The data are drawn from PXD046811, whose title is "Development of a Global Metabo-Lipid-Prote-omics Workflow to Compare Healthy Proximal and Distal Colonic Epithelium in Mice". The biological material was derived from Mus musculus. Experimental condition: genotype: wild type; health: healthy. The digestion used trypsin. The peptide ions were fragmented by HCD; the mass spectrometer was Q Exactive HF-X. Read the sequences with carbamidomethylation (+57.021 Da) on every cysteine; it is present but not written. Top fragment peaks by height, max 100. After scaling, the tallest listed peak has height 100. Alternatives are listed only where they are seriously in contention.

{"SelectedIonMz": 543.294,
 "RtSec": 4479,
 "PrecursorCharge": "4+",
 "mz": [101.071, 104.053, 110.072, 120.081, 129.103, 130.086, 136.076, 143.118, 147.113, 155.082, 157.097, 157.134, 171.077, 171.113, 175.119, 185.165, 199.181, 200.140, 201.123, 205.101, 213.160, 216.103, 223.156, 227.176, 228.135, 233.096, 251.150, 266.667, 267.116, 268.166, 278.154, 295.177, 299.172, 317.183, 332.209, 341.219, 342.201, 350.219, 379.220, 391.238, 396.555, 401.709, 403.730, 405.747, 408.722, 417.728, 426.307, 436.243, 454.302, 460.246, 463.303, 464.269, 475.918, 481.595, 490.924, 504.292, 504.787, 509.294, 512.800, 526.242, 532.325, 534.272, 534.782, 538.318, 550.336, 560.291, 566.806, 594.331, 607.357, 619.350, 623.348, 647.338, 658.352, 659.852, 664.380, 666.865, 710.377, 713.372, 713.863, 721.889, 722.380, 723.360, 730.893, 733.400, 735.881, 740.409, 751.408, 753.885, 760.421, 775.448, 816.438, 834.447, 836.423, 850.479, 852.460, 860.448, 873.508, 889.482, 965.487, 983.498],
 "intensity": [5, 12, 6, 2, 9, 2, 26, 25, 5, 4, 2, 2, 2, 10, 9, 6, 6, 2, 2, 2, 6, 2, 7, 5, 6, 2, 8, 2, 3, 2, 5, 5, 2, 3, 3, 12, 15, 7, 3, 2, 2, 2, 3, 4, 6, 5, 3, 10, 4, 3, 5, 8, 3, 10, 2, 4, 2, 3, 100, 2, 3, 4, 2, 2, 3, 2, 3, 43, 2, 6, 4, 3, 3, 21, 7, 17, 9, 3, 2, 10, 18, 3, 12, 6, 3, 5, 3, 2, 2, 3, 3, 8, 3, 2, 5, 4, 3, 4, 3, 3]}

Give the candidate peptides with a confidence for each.
HIVLSGGSTMYPGLPSRLER
Match confidence: confident, 99%

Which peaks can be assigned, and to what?
- y9^2, 512.80
- y10^2, 594.33
- Y immonium, 136.08
- int. GL-CO, 143.12
- y11^2, 659.85
- y9^3, 342.20
- M immonium, 104.05
- int. GL, 171.11
- y1, 175.12
- y12^2, 710.38
- b2, 251.15
- b9-H2O, 834.45
- y8^2, 464.27
- b3, 350.22
- b7, 664.38
- a2, 223.16
- H immonium, 110.07
- b8-H2O, 733.40
- int. IV-CO, 185.17
- int. IV, 213.16
- b4, 463.30
- y6-NH3, 740.41
- b9-H2O^2, 417.73
- b6-H2O^2, 295.18
- b9, 852.46
- int. PG, 155.08
- b8, 751.41
- b10-H2O, 965.49
- b10, 983.50
- y6^2, 379.22
- b5-H2O, 532.33
- b5, 550.34
- b3-H2O, 332.21
- b6, 607.36
- int. PGL, 268.17
- y13^2, 753.89
- y10^3, 396.56
- int. TM, 233.10
- int. TM-CO, 205.10
- b5-H2O^2, 266.67
- int. LS, 201.12

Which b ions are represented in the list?
b2, b3, b4, b5, b6, b7, b8, b9 and b10.

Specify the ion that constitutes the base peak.
The peak at m/z 512.800 belongs to y9^2, i.e. the last 9 residues (PGLPSRLER), charge 2+.

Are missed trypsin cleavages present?
1 altogether: after R17.

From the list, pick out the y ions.
y1, y6, y8, y9, y10, y11, y12 and y13.